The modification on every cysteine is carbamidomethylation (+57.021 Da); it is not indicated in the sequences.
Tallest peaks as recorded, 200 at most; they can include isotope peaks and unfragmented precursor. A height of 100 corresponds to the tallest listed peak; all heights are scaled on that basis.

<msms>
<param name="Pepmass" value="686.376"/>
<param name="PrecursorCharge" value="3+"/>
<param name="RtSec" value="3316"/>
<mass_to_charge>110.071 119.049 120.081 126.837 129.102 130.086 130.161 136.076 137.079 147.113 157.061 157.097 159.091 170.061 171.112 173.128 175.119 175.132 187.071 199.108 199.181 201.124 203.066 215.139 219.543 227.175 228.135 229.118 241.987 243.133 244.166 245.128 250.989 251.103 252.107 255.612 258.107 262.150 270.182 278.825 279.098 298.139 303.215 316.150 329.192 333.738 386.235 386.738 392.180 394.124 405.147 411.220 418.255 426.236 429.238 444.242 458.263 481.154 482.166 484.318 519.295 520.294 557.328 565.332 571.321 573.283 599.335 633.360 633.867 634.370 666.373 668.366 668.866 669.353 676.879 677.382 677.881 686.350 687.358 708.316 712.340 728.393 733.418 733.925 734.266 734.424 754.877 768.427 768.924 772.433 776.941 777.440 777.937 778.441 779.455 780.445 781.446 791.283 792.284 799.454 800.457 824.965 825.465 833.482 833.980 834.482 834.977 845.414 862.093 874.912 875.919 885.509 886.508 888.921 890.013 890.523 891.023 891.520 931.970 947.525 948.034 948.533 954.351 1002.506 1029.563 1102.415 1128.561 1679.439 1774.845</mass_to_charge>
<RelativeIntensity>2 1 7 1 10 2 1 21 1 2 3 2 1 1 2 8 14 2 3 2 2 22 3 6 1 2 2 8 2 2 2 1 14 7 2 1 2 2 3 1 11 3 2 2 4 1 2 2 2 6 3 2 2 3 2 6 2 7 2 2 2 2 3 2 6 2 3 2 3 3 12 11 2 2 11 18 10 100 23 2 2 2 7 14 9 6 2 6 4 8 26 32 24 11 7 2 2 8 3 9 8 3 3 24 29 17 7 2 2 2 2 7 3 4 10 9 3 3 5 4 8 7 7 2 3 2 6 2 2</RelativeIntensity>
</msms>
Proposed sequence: YDILSLSNIQQHSVRKR
Certainty: fairly confident
Formula: C89H149N29O27
Share of listed intensity explained: 44%
Source protein: Disintegrin and metalloproteinase domain-containing protein 17 (ADAM17, P78536)
Location: 42-58
Organism: Homo sapiens
Observed mass: 2056.106 Da
Assigned peaks: 110.071 [Imm-H] | 136.076 [Imm-Y] | 137.079 [Imm-Y 13C] | 175.119 [y1] | 251.103 [a2] | 252.107 [a2 13C] | 279.098 [b2] | 303.215 [y2] | 392.180 [b3] | 633.360 [y10^2+] | 633.867 [y10^2+ 13C] | 634.370 [y10^2+ 13C2] | 668.366 [y11-17^2+] | 668.866 [y11-17^2+ 13C] | 676.879 [y11^2+] | 677.382 [y11^2+ 13C] | 677.881 [y11^2+ 13C2] | 733.418 [y12^2+] | 768.427 [y13-17^2+] | 768.924 [y13-17^2+ 13C] | 776.941 [y13^2+] | 777.440 [y13^2+ 13C] | 777.937 [y13^2+ 13C2] | 778.441 [y13^2+ 13C3] | 824.965 [y14-17^2+] | 825.465 [y14-17^2+ 13C] | 833.482 [y14^2+] | 833.980 [y14^2+ 13C] | 834.482 [y14^2+ 13C2] | 834.977 [y14^2+ 13C3] | 890.013 [y15^2+] | 890.523 [y15^2+ 13C] | 891.023 [y15^2+ 13C2] | 891.520 [y15^2+ 13C3] | 947.525 [y16^2+] | 948.034 [y16^2+ 13C] | 948.533 [y16^2+ 13C2] | 1002.506 [b9-17]

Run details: The sample was taken from Homo sapiens. Precursors were fragmented using HCD.